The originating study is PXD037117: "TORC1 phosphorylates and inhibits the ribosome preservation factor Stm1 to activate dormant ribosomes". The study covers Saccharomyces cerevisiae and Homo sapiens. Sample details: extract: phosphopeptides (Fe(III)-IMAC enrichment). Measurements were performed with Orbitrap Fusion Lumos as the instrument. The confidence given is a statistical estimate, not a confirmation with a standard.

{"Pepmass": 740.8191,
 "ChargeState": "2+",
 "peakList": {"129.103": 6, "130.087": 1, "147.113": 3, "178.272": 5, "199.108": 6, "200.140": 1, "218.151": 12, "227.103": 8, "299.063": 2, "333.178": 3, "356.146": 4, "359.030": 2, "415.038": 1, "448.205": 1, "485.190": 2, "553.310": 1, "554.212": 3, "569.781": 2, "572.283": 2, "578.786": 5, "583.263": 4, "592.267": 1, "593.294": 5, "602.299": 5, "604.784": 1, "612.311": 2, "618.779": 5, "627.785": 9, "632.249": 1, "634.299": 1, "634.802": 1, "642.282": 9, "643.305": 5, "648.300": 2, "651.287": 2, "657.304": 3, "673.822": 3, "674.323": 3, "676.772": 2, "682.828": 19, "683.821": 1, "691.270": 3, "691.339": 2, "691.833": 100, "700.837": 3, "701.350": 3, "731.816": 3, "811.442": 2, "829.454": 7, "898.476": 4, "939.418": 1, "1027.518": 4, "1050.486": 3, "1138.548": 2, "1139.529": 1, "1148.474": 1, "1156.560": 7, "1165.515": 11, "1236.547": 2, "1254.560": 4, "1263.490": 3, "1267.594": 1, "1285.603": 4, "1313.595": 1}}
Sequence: PEEES[Phospho]PRKDDAK (confident)
PTMs: phosphorylation on S5; Monoisotopic mass: 1479.6243 Da; Precursor mass error: -0.4 ppm; Explained intensity: 68%; Cleavages seen: 8 of 11
Peak assignments:
- 129.103: y1-H2O
- 130.087: y1-NH3
- 147.113: y1
- 199.108: a2
- 200.140: y2-H2O
- 218.151: y2
- 227.103: b2
- 333.178: y3
- 356.146: b3
- 448.205: y4
- 485.190: b4
- 554.212: b5-H3PO4
- 578.786: y10-H3PO4²⁺
- 583.263: b10-H3PO4²⁺
- 612.311: PRKDD internal
- 618.779: b11-H3PO4²⁺
- 632.249: b10²⁺
- 643.305: y11-H3PO4²⁺
- 691.833: p-H3PO4²⁺
- 731.816: p-H2O²⁺
- 811.442: y7-H2O
- 829.454: y7
- 898.476: y8-H3PO4
- 1027.518: y9-H3PO4
- 1050.486: b9-H3PO4
- 1148.474: b9
- 1156.560: y10-H3PO4
- 1165.515: b10-H3PO4
- 1236.547: b11-H3PO4
- 1263.490: b10
- 1285.603: y11-H3PO4